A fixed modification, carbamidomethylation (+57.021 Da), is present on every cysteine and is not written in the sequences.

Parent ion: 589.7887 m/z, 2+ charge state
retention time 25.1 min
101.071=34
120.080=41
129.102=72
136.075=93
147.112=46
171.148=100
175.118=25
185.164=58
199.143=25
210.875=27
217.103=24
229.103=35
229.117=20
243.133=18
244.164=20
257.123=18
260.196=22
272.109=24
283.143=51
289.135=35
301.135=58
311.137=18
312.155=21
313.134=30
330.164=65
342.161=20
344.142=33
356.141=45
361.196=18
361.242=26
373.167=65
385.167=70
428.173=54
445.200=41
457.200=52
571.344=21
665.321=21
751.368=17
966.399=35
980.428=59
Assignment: VVDEAFENAGK [0.90]
Share of listed intensity explained: 23% | Order not fixed by the main ion series: D3-A5, F6-G10
Annotated peaks: 120.08 = imm F, 129.10 = y1-H2O, 147.11 = y1, 171.15 = a2, 199.14 = b2, 665.32 = y6, 980.43 = y9

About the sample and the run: The sample was sourced from Actinia fragacea. Enzyme used for proteolysis: trypsin. The experiment used Q Exactive HF as its mass spectrometer.